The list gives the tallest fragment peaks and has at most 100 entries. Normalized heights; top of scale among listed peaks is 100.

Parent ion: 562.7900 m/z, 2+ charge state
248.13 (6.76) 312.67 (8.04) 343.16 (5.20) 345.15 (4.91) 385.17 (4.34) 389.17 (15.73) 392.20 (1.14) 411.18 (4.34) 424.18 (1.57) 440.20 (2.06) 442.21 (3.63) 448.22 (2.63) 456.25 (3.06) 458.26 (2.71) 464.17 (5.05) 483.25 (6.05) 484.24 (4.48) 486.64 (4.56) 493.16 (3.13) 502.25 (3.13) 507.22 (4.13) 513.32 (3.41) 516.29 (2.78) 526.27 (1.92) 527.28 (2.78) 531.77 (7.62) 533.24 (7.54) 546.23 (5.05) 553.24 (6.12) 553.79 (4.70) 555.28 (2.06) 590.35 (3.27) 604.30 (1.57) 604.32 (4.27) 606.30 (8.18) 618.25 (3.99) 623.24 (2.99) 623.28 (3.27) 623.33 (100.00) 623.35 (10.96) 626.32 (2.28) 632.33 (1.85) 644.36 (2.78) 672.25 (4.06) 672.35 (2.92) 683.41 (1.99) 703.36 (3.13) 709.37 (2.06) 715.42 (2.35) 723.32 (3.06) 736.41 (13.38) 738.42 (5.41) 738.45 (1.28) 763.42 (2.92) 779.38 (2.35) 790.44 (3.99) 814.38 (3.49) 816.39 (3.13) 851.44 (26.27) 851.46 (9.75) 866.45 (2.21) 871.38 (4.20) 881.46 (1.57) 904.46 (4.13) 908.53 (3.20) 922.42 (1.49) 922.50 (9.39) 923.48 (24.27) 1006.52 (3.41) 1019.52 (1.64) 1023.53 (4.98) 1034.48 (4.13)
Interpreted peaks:
m/z 526.27: y4
m/z 623.33: y5 +P
m/z 736.41: y6 +L
m/z 851.44: y7 +D
m/z 1023.53: y9 +TA
m/z 389.17: b4
m/z 502.25: b5 +L
m/z 606.30: y5-NH3
m/z 904.46: y8-H2O
m/z 484.24: b5-H2O
m/z 553.79: precursor-H2O^2+
Sequence: TTADLPFFGR
Confidence: confident
Mods: none; Molecular formula: C52H77N13O15; Calculated monoisotopic mass: 1123.5662 Da; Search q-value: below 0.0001; Protein match: DUF4251 domain-containing protein (SAMN05444388_102315, A0A1M5IZ26); Position in protein: 81-90; Protein's organism: Flavobacterium johnsoniae

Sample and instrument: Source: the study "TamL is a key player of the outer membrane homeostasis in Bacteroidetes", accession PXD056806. The specimen is from Flavobacterium johnsoniae. The study asks what the TamA-like lipoprotein TamL does in the Bacteroidota Flavobacterium johnsoniae, using an IPTG-controlled TamL depletion strain. Cells were grown with IPTG (TamL expressed) or without it (TamL depleted), and outer membrane fractions and outer membrane vesicles were compared by label-free proteomics, with lipidomics and pull-downs as further analyses. Sample details: medium: CYE medium. Enzyme: trypsin. The data come from timsTOF Pro.